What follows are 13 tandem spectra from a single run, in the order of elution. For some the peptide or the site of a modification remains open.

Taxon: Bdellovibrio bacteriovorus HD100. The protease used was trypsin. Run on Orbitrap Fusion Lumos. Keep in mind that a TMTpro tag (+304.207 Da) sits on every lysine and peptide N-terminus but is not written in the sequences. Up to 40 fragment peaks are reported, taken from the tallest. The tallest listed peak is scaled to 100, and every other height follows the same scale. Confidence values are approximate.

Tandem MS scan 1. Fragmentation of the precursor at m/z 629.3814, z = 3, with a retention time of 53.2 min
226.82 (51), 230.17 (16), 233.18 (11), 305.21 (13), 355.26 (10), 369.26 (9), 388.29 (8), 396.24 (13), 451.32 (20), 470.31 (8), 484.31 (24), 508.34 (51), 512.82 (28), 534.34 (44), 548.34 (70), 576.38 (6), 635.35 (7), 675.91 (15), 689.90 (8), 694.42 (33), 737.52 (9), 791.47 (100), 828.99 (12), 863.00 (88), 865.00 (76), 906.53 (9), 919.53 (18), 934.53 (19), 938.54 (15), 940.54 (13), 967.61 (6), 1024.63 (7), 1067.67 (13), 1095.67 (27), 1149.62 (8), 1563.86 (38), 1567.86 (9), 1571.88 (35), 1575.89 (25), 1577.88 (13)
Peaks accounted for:
ion	m/z
intact tag	305.21
b1++	369.26
y4++	396.24
y1	451.32
b3++	484.31
y2	508.34
b4++	512.82
b5++	548.34
b7++	689.90
y3	694.42
b1	737.52
y4	791.47
y6	919.53
b3	967.61
b4	1024.63
a5	1067.67
b5	1095.67
y8	1149.62
Suggested sequence: KTEGAPWGK
ID confidence: 99%
Other contenders: none found

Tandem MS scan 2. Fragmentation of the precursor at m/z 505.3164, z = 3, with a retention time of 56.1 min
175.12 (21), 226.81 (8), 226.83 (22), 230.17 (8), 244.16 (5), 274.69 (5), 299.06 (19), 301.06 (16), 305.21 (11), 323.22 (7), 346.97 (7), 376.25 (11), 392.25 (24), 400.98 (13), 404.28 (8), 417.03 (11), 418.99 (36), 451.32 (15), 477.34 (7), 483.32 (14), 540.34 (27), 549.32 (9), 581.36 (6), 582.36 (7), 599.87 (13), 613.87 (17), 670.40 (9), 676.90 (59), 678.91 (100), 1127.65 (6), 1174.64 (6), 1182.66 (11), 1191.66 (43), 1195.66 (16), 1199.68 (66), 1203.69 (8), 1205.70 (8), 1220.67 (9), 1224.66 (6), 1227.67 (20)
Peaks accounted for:
ion	m/z
y1	175.12
intact tag	305.21
b1	404.28
b3++	483.32
b4++	540.34
y4	549.32
b5++	613.87
Suggested sequence: VKENFLR
ID confidence: 90%
Other contenders: none found

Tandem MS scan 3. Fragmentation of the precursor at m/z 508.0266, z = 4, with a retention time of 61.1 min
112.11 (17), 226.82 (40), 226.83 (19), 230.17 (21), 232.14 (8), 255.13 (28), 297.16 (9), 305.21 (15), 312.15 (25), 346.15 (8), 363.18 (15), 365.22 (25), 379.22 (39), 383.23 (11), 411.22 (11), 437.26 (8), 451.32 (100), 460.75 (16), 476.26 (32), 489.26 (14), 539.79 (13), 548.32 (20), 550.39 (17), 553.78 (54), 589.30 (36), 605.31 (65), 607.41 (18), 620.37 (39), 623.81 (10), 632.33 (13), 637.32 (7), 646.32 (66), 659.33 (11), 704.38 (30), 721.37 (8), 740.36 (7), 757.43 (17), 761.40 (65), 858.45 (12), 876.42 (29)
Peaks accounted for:
ion	m/z
intact tag	305.21
b4++	379.22
y1	451.32
b5++	460.75
b6++	489.26
y2	550.39
b7++	553.78
b8++	589.30
y3	607.41
b3	620.37
b9-H2O++	637.32
b9++	646.32
b11++	740.36
b4	757.43
Suggested sequence: MALHYGEANMGVK
ID confidence: 99%
Other contenders: none found

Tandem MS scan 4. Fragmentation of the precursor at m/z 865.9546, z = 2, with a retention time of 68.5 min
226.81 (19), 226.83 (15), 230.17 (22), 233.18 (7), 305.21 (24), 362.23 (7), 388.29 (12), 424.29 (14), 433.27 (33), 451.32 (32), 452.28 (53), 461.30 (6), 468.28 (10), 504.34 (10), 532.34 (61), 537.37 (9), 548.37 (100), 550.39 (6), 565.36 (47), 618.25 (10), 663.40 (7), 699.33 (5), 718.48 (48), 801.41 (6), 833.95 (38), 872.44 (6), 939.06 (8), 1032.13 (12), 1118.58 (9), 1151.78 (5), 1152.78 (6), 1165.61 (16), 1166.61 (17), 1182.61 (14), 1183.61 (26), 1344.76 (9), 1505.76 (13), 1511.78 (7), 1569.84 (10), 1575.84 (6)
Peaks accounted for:
ion	m/z
intact tag	305.21
y1	451.32
b1	468.28
b4	801.41
prec-CH4SO++	833.95
b5	872.44
Suggested sequence: YFGEAGFGM[Oxidation]K
ID confidence: 90%
Other contenders: none found

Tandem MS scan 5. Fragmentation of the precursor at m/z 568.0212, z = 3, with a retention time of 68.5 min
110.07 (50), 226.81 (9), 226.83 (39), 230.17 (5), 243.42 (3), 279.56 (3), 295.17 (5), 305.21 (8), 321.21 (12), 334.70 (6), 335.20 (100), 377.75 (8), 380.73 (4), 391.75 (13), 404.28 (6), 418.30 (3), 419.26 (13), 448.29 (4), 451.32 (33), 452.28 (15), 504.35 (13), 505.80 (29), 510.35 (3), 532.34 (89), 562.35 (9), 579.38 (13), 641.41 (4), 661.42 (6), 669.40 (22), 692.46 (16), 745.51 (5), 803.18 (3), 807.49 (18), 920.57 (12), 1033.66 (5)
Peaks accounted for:
ion	m/z
H immonium	110.07
intact tag	305.21
b4++	335.20
b5++	391.75
b2	419.26
b6++	448.29
y1	451.32
a3	504.35
b7++	505.80
b3	532.34
b8++	562.35
y2	579.38
b4	669.40
y3	692.46
y4	807.49
y5	920.57
y6	1033.66
Suggested sequence: GGIHIIDLQK
ID confidence: 99%
Other contenders: none found

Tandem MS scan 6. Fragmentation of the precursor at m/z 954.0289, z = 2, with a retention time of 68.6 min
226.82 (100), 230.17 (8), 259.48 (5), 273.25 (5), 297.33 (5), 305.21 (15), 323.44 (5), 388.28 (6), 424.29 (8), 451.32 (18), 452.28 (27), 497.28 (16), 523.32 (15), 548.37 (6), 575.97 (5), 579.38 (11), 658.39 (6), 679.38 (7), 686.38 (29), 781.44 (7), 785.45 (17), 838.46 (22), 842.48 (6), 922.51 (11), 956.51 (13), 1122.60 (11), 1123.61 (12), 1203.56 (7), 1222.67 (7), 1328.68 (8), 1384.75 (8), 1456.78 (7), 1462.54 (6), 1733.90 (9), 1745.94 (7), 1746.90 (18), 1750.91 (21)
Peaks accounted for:
ion	m/z
intact tag	305.21
a1	424.29
y1	451.32
b1	452.28
b2	523.32
y2	579.38
a3	658.39
b3	686.38
y4	781.44
b4	785.45
y5	838.46
b6	956.51
y8	1122.60
y8 13C	1123.61
b10	1328.68
y10	1384.75
Suggested sequence: FAYVGNIGSDQK
ID confidence: 99%
Other contenders: none found

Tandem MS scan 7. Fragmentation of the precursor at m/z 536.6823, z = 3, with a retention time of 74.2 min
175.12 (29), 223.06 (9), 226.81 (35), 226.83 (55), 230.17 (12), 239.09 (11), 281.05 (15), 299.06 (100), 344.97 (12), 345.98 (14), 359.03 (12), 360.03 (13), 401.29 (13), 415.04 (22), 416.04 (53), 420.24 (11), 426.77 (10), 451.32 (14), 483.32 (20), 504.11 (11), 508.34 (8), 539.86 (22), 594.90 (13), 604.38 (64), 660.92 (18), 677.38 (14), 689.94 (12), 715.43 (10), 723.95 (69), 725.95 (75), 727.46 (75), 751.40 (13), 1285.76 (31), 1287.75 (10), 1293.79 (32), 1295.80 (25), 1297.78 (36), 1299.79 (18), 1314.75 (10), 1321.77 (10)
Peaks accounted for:
ion	m/z
y1	175.12
y3	401.29
b1	420.24
b2++	426.77
b3++	483.32
b4++	539.86
y7++	594.90
b5++	604.38
b6++	660.92
Suggested sequence: DKILEIIR
ID confidence: 75%
Other contenders: DKLLEIIR (prob. 20%)
Leucine and isoleucine cannot be told apart here.

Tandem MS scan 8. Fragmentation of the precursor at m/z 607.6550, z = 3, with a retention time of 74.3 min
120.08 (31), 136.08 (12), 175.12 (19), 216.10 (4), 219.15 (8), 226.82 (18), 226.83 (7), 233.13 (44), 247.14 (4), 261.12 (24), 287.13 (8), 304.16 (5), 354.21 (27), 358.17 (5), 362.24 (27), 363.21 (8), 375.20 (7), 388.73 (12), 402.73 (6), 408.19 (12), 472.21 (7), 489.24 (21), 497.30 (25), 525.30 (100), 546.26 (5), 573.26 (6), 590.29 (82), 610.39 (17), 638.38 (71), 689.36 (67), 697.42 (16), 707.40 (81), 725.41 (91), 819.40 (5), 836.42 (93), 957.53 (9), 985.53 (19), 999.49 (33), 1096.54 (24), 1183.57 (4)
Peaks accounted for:
ion	m/z
F immonium	120.08
Y immonium	136.08
y1	175.12
internal TN	216.10
internal FV-CO	219.15
internal PY-CO	233.13
internal FV	247.14
internal PY	261.12
y2-NH3	287.13
y2	304.16
y3-NH3	358.17
b1	362.24
y3	375.20
internal PYF	408.19
y4-NH3	472.21
y4	489.24
a2	497.30
b2	525.30
y5-NH3	573.26
y5	590.29
a3	610.39
b3	638.38
y6	689.36
a4	697.42
b4-H2O	707.40
b4	725.41
y7-NH3	819.40
y7	836.42
a6	957.53
b6	985.53
y8	999.49
y9	1096.54
y10	1183.57
Suggested sequence: GYLSPYFVTNAER
ID confidence: 99%
Other contenders: none found

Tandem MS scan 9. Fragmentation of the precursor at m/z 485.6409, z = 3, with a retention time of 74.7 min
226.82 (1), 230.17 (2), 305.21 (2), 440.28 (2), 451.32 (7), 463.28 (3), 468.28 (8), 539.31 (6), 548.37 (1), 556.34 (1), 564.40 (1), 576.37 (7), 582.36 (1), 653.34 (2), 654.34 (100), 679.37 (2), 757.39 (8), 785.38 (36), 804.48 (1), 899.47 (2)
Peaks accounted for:
ion	m/z
intact tag	305.21
y1	451.32
b2	463.28
a3	548.37
y2	564.40
b3	576.37
b5	804.48
Suggested sequence: ASLIDSLK
ID confidence: 90%
Other contenders: none found

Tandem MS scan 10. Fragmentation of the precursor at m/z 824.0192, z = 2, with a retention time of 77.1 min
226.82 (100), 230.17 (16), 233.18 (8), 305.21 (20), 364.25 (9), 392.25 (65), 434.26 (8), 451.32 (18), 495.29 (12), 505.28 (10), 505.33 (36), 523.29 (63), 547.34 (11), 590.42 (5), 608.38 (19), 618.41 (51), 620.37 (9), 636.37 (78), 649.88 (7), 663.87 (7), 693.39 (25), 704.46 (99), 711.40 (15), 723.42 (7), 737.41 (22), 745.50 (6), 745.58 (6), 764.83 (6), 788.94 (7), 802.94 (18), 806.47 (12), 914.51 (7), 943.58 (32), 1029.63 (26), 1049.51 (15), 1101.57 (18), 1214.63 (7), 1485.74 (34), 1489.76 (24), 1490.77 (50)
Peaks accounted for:
ion	m/z
intact tag	305.21
a1	364.25
b1	392.25
y1	451.32
b2	505.33
a3	590.42
b3	618.41
y4	704.46
b6	943.58
y7	1029.63
Suggested sequence: SIIPIDPGVK
ID confidence: 95%
Other contenders: none found

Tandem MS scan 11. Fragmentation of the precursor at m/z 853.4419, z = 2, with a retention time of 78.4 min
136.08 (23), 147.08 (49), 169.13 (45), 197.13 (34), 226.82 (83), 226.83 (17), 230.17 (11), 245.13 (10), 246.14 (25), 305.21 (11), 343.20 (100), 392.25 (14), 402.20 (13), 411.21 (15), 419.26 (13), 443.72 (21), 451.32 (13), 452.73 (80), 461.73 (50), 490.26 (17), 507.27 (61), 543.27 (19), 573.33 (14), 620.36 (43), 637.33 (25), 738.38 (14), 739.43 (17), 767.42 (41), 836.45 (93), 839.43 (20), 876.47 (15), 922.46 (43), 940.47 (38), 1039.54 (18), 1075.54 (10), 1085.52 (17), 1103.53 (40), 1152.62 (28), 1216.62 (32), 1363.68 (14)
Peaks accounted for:
ion	m/z
Y immonium	136.08
y1	147.08
y2	246.14
intact tag	305.21
y3	343.20
b1	419.26
y4	490.26
b3-CH4SO	573.33
b3	637.33
b4	738.38
b5	839.43
b6-CH4SO	876.47
b6-H2O	922.46
b6	940.47
b7-CH4SO	1039.54
a7	1075.54
b7-H2O	1085.52
b7	1103.53
b8-CH4SO	1152.62
b8	1216.62
b9	1363.68
Suggested sequence: NAM[Oxidation]TTTYLFPVQ
ID confidence: 99%
Other contenders: none found

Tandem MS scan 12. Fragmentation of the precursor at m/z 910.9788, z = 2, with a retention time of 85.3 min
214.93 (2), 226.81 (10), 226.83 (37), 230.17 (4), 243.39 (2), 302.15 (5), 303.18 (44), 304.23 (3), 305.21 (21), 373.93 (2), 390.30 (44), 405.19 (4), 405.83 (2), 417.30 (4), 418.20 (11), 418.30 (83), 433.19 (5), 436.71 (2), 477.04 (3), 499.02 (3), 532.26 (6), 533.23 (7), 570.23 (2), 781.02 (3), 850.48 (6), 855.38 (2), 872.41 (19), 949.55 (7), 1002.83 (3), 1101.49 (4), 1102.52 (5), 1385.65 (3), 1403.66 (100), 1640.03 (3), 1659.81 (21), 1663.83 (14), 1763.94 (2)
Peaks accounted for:
ion	m/z
internal PGF	302.15
y2	303.18
intact tag	305.21
a1	390.30
y3	418.20
b1	418.30
internal PGFM	433.19
y7++	436.71
internal PGFMV	532.26
y4	533.23
b5	850.48
y7-NH3	855.38
y7	872.41
b6	949.55
y9	1102.52
y12-H2O	1385.65
y12	1403.66
Suggested sequence: IPGFMVPLEDDQR
ID confidence: 99%
Other contenders: none found

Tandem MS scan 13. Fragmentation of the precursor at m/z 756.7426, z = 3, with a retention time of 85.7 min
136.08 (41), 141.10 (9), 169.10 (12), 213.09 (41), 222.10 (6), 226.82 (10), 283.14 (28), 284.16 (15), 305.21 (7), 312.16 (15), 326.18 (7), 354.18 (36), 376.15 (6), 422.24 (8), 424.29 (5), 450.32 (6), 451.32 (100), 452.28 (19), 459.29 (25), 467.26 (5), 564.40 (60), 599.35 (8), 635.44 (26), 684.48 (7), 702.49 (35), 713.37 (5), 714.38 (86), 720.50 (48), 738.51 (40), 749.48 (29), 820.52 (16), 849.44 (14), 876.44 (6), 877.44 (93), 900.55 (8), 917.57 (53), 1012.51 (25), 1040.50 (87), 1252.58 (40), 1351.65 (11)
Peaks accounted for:
ion	m/z
Y immonium	136.08
internal PA-CO	141.10
internal PA	169.10
internal PD	213.09
internal PAN	283.14
intact tag	305.21
internal PDV	312.16
internal PANA	354.18
internal YPD	376.15
a1	424.29
y1	451.32
b1	452.28
y6++	459.29
internal PANAI	467.26
y2	564.40
b2	599.35
y3	635.44
b3	714.38
y4	749.48
y5	820.52
a4	849.44
b4	877.44
y6-NH3	900.55
y6	917.57
a5	1012.51
b5	1040.50
b7	1252.58
b8	1351.65
Suggested sequence: FFDYYPDVPANAIK
ID confidence: 99%
Other contenders: none found